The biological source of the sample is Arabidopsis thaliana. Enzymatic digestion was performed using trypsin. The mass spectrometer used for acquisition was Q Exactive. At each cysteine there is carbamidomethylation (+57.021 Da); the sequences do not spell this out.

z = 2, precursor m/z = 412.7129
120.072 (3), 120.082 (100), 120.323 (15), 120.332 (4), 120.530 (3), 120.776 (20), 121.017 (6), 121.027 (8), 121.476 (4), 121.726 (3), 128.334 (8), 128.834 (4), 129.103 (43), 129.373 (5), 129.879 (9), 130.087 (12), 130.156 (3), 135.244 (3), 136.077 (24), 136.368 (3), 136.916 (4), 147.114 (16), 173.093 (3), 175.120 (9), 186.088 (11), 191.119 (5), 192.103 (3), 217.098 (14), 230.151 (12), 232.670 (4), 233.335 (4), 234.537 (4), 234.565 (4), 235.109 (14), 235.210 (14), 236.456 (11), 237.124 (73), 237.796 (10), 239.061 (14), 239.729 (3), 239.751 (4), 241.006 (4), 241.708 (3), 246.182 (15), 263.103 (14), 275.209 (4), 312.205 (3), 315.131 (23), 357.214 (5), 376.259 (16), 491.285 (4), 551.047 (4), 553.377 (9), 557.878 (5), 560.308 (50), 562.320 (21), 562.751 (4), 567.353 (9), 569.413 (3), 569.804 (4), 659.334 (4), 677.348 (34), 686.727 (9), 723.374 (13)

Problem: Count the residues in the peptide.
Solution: Number of residues: 7.

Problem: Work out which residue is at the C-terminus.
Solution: K (lysine).

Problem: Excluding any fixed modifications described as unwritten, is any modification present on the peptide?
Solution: None.

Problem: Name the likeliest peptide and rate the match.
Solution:
#1 FDADTKK - 0.99

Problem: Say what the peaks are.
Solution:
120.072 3 ?
120.082 100 imm(F)
120.323 15 ?
120.332 4 ?
120.530 3 ?
120.776 20 ?
121.017 6 ?
121.027 8 ?
121.476 4 ?
121.726 3 ?
128.334 8 ?
128.834 4 ?
129.103 43 y1-18
129.373 5 ?
129.879 9 ?
130.087 12 y1-17
130.156 3 ?
135.244 3 ?
136.077 24 ?
136.368 3 ?
136.916 4 ?
147.114 16 y1
173.093 3 ?
175.120 9 ?
186.088 11 ?
191.119 5 ?
192.103 3 ?
217.098 14 ?
230.151 12 ?
232.670 4 ?
233.335 4 ?
234.537 4 ?
234.565 4 ?
235.109 14 a2
235.210 14 ?
236.456 11 ?
237.124 73 ?
237.796 10 ?
239.061 14 ?
239.729 3 ?
239.751 4 ?
241.006 4 ?
241.708 3 ?
246.182 15 ?
263.103 14 b2
275.209 4 y2
312.205 3 ?
315.131 23 ?
357.214 5 ?
376.259 16 y3
491.285 4 y4
551.047 4 ?
553.377 9 ?
557.878 5 ?
560.308 50 ?
562.320 21 y5
562.751 4 ?
567.353 9 ?
569.413 3 ?
569.804 4 ?
659.334 4 y6-18
677.348 34 y6
686.727 9 ?
723.374 13 ?

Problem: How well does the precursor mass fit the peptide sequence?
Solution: We calculate m/z 412.7111, so the error is +4.4 ppm.

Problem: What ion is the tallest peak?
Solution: Identity of m/z 120.082: imm(F) - the immonium ion of phenylalanine.

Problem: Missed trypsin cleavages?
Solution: Yes; the enzyme missed 1, after K6.